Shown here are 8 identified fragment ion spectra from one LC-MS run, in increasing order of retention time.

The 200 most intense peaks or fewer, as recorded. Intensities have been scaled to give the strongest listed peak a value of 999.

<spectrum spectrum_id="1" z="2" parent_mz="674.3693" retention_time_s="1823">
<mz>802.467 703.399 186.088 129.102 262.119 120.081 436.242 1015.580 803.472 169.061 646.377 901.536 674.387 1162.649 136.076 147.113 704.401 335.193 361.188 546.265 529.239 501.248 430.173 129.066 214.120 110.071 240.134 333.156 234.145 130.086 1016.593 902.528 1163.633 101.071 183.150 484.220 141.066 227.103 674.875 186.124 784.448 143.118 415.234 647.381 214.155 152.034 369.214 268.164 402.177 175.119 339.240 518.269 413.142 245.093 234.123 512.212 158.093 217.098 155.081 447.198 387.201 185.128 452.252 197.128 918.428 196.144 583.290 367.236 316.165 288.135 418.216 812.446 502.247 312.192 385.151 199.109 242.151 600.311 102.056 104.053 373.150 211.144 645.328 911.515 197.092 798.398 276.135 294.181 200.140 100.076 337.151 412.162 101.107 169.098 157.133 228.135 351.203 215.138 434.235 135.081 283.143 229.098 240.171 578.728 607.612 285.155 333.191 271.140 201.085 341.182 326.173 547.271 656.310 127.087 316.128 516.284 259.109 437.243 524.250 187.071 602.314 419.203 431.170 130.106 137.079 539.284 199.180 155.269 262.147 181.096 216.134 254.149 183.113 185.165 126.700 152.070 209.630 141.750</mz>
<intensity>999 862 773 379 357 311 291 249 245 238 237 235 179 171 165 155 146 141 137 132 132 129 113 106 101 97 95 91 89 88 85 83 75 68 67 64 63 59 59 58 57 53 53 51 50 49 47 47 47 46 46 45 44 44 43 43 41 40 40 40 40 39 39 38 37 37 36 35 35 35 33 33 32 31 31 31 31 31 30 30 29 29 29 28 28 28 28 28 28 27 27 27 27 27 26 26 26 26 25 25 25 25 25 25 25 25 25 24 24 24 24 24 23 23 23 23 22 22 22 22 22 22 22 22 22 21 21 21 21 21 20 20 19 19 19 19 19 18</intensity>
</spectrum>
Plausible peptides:
- GQFNVVGPITTSK, confident, 99%
Modifications: none
Chemical formula: C60H98N16O19
Cleavages seen: 10 of 12
Source protein: Bacterial pre-peptidase domain protein (ANACAC_00641, B0MAR5)
Observed mass: 1346.724 Da
Order taken from the database: G1-Q2, P8-I9
Explained peaks: 147.11 = y1 | 234.15 = y2 | 335.19 = y3 | 436.24 = y4 | 646.38 = y6 | 703.40 = y7 | 802.47 = y8 | 901.54 = y9 | 1015.58 = y10 | 1162.65 = y11 | 186.09 = b2 | 333.16 = b3 | 447.20 = b4 | 546.27 = b5 | 129.10 = y1-H2O | 130.09 = y1-NH3 | 216.13 = y2-H2O | 169.06 = b2-NH3 | 316.13 = b3-NH3 | 430.17 = b4-NH3 | 529.24 = b5-NH3 | 158.09 = a2 | 419.20 = a4 | 518.27 = a5 | 127.09 = int(GP-CO) | 155.08 = int(GP) | 183.15 = int(PI-CO) | 186.12 = int(NV-CO) | 197.13 = int(IT-H2O) | 211.14 = int(PI) | 214.12 = int(NV) | 215.14 = int(IT) | 234.12 = int(FN-CO) | 254.15 = int(VGP) | 262.12 = int(FN) | 268.16 = int(GPI) | 276.14 = int(QF) | 294.18 = int(PIT-H2O) | 312.19 = int(PIT) | 361.19 = int(FNV) | 367.24 = int(VGPI) | 369.21 = int(GPIT) | 101.07 = Imm-Q | 101.11 = Imm-K | 120.08 = Imm-F | 130.11 = y1-H2O M+1 | 437.24 = y4 M+1 | 547.27 = b5 M+1 | 647.38 = y6 M+1 | 704.40 = y7 M+1 | 803.47 = y8 M+1

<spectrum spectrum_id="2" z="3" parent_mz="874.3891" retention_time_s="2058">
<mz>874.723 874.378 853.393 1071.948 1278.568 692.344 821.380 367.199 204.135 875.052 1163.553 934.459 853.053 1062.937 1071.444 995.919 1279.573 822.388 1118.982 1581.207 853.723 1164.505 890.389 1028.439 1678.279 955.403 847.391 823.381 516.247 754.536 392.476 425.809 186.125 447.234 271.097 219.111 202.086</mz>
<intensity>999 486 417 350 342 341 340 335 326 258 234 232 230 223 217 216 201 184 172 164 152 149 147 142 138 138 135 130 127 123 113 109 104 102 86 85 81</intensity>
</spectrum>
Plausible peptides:
- RVYTGDEINDDFTHDEM[+15.9949]SIYGK, fairly confident, 90%
Modifications: oxidation on M17
Chemical formula: C112H165N29O42S
Cleavages seen: 8 of 21
Source protein: Glycolate oxidase, subunit GlcD (ANACAC_01345, B0MCQ3)
Observed mass: 2620.145 Da
Order taken from the database: R1-D6, N9-D10, F12-S18, G21-K22
Explained peaks: 204.14 = y2 | 367.20 = y3 | 692.34 = b6 | 821.38 = b7 | 934.46 = b8 | 1163.55 = b10 | 1278.57 = b11 | 1071.44 = b18^2 | 186.13 = y2-H2O | 516.25 = b9-NH3^2 | 823.38 = b14-H2O^2 | 1062.94 = b18-NH3^2 | 1118.98 = b19-H2O^2 | 853.05 = precursor-CH4SO^3 | 822.39 = b7 M+1 | 853.39 = precursor-CH4SO^3 M+1 | 853.72 = precursor-CH4SO^3 M+2 | 1071.95 = b18^2 M+1 | 1279.57 = b11 M+1

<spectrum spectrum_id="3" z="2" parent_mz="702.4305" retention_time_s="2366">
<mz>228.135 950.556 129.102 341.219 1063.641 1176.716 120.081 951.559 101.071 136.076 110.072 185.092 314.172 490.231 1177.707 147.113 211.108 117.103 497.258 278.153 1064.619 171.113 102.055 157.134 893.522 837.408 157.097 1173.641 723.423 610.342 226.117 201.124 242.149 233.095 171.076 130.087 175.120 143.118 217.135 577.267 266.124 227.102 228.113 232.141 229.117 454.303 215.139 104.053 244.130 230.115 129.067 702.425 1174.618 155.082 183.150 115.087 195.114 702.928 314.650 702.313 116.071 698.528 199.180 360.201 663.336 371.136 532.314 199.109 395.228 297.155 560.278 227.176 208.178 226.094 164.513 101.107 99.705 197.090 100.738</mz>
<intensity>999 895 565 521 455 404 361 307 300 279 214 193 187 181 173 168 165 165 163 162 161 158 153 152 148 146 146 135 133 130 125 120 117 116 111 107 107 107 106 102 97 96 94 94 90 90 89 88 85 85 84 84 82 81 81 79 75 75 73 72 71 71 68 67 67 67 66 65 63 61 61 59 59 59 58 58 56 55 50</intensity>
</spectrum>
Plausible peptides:
- VQLIGGIILHQGR, confident, 99%
Modifications: none
Chemical formula: C63H110N20O16
Cleavages seen: 10 of 12
Source protein: Protein translocase subunit SecA (secA, B0MH00)
Observed mass: 1402.846 Da
Order taken from the database: V1-Q2, G6-I7
Explained peaks: 175.12 = y1 | 232.14 = y2 | 360.20 = y3 | 497.26 = y4 | 610.34 = y5 | 723.42 = y6 | 893.52 = y8 | 950.56 = y9 | 1063.64 = y10 | 1176.72 = y11 | 228.14 = b2 | 341.22 = b3 | 454.30 = b4 | 211.11 = b2-NH3 | 702.43 = precursor^2 | 143.12 = int(IG-CO) | 171.11 = int(IG) | 199.18 = int(LI-CO) | 227.18 = int(LI) | 242.15 = int(QL) | 266.12 = int(HQ) | 101.07 = Imm-Q | 110.07 = Imm-H | 702.93 = precursor^2 M+1 | 951.56 = y9 M+1

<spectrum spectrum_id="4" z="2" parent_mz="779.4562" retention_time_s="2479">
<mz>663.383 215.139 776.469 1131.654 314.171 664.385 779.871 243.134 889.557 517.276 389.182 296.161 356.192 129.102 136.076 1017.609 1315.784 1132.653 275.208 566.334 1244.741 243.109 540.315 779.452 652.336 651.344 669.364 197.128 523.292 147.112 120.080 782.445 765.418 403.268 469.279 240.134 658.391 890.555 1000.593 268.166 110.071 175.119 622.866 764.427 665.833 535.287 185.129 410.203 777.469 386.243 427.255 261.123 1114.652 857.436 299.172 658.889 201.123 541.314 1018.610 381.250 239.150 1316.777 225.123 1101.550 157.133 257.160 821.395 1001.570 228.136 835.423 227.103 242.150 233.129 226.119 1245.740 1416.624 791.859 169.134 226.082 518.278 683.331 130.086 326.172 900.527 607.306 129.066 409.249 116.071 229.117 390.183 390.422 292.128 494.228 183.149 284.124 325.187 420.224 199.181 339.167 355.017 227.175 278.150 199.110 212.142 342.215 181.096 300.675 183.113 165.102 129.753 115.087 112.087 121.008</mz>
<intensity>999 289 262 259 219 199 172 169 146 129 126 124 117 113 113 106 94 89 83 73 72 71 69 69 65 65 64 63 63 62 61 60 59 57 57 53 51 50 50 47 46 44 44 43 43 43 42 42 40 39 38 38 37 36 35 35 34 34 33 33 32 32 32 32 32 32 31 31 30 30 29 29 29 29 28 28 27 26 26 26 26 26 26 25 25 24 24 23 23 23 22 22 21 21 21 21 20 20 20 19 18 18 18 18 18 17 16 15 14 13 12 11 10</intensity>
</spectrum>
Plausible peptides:
- EIALNQLIPYQKK, confident, 99%
Modifications: none
Chemical formula: C72H120N18O20
Cleavages seen: 11 of 12
Source protein: Pyruvate, phosphate dikinase (ppdK, B0MAG9)
Observed mass: 1556.898 Da
Order taken from the database: E1-I2
Explained peaks: 147.11 = y1 | 275.21 = y2 | 403.27 = y3 | 566.33 = y4 | 663.38 = y5 | 776.47 = y6 | 889.56 = y7 | 1017.61 = y8 | 1131.65 = y9 | 1244.74 = y10 | 622.87 = y10^2 | 1315.78 = y11 | 658.39 = y11^2 | 243.13 = b2 | 314.17 = b3 | 427.26 = b4 | 669.36 = b6 | 782.45 = b7 | 129.10 = y1-H2O | 130.09 = y1-NH3 | 386.24 = y3-NH3 | 1000.59 = y8-NH3 | 225.12 = b2-H2O | 296.16 = b3-H2O | 409.25 = b4-H2O | 523.29 = b5-H2O | 651.34 = b6-H2O | 652.34 = b6-NH3 | 764.43 = b7-H2O | 765.42 = b7-NH3 | 215.14 = a2 | 779.45 = precursor^2 | 157.13 = int(IA-CO) | 185.13 = int(IA) | 199.18 = int(LI-CO) | 227.18 = int(LI) | 228.14 = int(LN) | 233.13 = int(PY-CO) | 242.15 = int(QL) | 243.11 = int(NQ) | 257.16 = int(QK) | 261.12 = int(PY) | 292.13 = int(YQ) | 299.17 = int(ALN) | 356.19 = int(LNQ) | 389.18 = int(PYQ) | 420.22 = int(YQK) | 469.28 = int(LNQL) | 517.28 = int(PYQK) | 136.08 = Imm-Y | 390.18 = int(PYQ) M+1 | 518.28 = int(PYQK) M+1 | 658.89 = y11^2 M+1 | 664.39 = y5 M+1 | 777.47 = y6 M+1 | 890.56 = y7 M+1 | 1018.61 = y8 M+1 | 1132.65 = y9 M+1 | 1245.74 = y10 M+1 | 1316.78 = y11 M+1

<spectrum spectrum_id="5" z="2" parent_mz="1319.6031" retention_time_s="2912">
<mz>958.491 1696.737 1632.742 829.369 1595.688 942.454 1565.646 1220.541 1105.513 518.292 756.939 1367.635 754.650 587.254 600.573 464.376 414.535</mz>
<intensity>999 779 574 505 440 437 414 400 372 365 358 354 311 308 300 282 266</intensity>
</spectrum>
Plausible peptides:
- ITEADGQNITVEM[+15.9949]DM[+15.9949]PDDIEITR, fairly confident, 90%
Modifications: oxidation on M13 and oxidation on M15
Chemical formula: C107H176N28O45S2
Cleavages seen: 7 of 22
Source protein: Electron transfer flavoprotein small subunit (ANACAC_01351, B0MCQ9)
Observed mass: 2637.192 Da
Order taken from the database: I1-N8, V11-M13, P16-I19, E20-R23
Explained peaks: 518.29 = y4 | 958.49 = y8 | 1105.51 = y9 | 1220.54 = y10 | 1595.69 = y13 | 1696.74 = y14 | 829.37 = b8 | 942.45 = b9 | 1632.74 = y14-CH4SO

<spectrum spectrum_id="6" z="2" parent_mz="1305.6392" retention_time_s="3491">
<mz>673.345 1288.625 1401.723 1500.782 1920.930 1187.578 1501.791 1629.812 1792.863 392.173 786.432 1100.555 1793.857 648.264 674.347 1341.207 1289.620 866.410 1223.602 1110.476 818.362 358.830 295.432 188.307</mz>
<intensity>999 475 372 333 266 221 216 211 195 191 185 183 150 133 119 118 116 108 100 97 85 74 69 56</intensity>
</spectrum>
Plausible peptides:
- VAAGDFEGAYEVITSENALPAIC[+57.0215]GR, fairly confident, 90%
Modifications: carbamidomethylation on C23
Chemical formula: C113H176N30O39S
Cleavages seen: 11 of 24
Source protein: Glutamate synthase (NADPH), homotetrameric (gltA, B0MGB5)
Observed mass: 2609.264 Da
Order taken from the database: V1-E7, G8-A9, E16-A18, P20-I22, C23-R25
Explained peaks: 392.17 = y3 | 673.35 = y6 | 786.43 = y7 | 1100.56 = y10 | 1187.58 = y11 | 1288.63 = y12 | 1401.72 = y13 | 1500.78 = y14 | 1629.81 = y15 | 1792.86 = y16 | 1920.93 = y18 | 818.36 = b9 | 1110.48 = b11 | 674.35 = y6 M+1 | 1289.62 = y12 M+1 | 1501.79 = y14 M+1 | 1793.86 = y16 M+1

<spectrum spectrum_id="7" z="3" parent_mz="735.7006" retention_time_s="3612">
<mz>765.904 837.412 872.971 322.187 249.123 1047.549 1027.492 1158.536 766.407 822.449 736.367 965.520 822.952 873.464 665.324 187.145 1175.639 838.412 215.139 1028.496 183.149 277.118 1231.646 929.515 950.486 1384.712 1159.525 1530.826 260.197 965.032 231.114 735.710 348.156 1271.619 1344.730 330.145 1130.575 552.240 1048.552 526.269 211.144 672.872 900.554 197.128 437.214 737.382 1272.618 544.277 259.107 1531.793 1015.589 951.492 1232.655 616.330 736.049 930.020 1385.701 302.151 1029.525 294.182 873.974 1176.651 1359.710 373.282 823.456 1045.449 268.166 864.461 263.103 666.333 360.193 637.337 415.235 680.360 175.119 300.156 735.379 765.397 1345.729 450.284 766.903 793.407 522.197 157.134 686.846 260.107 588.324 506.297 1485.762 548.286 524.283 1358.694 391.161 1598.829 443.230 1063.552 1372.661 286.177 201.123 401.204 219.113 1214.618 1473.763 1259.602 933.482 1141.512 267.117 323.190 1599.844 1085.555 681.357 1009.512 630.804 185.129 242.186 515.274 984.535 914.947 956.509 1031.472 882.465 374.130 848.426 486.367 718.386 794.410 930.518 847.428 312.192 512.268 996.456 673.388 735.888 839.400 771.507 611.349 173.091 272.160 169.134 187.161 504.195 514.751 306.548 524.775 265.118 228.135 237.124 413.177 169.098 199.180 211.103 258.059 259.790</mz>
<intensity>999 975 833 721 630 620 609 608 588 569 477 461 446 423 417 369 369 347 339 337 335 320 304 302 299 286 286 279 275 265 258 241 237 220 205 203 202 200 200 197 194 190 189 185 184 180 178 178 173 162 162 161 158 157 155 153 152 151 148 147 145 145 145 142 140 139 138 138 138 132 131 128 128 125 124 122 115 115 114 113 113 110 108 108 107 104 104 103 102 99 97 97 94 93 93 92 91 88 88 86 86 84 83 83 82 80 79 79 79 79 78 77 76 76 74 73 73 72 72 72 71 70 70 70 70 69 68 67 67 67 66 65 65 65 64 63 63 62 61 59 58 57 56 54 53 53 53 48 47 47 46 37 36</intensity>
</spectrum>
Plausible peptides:
- KLTYMQFDMPLTAIDDFR, confident, 99%
Modifications: none
Chemical formula: C100H153N23O29S2
Cleavages seen: 13 of 17
Source protein: GroES-like protein (ANACAC_00867, B0MBE0)
Observed mass: 2204.080 Da
Order taken from the database: K1-L2, T3-Y4, F7-D8, T12-A13
Explained peaks: 175.12 = y1 | 322.19 = y2 | 437.21 = y3 | 219.11 = y3^2 | 552.24 = y4 | 665.32 = y5 | 837.41 = y7 | 950.49 = y8 | 1047.55 = y9 | 524.28 = y9^2 | 242.19 = b2 | 506.30 = b4 | 637.34 = b5 | 765.40 = b6 | 1027.49 = b8 | 1158.54 = b9 | 1029.53 = y9-H2O | 515.27 = y9-H2O^2 | 1141.51 = b9-NH3 | 268.17 = int(LTA-H2O) | 286.18 = int(LTA) | 294.18 = int(PLT-H2O) | 300.16 = int(AID) | 312.19 = int(PLT) | 391.16 = int(QFD) | 401.20 = int(TAID) | 443.23 = int(MPLT) | 323.19 = y2 M+1 | 666.33 = y5 M+1 | 838.41 = y7 M+1 | 951.49 = y8 M+1 | 1028.50 = b8 M+1 | 1048.55 = y9 M+1

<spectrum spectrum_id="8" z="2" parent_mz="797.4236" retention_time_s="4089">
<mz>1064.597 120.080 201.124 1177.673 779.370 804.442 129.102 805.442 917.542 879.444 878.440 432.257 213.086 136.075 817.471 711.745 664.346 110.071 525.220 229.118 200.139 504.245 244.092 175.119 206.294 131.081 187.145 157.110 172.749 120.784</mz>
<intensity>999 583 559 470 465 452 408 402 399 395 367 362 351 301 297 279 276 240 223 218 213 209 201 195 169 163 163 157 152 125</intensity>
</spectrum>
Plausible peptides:
- GTEELFLQLMSIGR, fairly confident, 90%
Modifications: none
Chemical formula: C70H116N18O22S
Cleavages seen: 5 of 13
Source protein: Bifunctional chorismate mutase/prephenate dehydratase (ANACAC_01036, B0MBL5)
Observed mass: 1592.833 Da
Order taken from the database: G1-E4, F6-L7, Q8-M10, S11-G13
Explained peaks: 175.12 = y1 | 432.26 = y4 | 804.44 = y7 | 1064.60 = y9 | 1177.67 = y10 | 157.11 = y1-H2O | 131.08 = a2 | 120.08 = Imm-F | 805.44 = y7 M+1

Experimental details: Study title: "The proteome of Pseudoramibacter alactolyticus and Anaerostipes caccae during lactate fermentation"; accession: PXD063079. The study's record names Anaerostipes caccae and Pseudoramibacter alactolyticus. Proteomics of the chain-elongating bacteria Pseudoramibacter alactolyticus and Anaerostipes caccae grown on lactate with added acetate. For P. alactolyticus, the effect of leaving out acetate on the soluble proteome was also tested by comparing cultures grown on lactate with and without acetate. Experimental condition: material: cells; time: mid-exponential phase. Proteins were subjected to digestion with trypsin. Fragmentation by HCD; spectra measured on Q Exactive.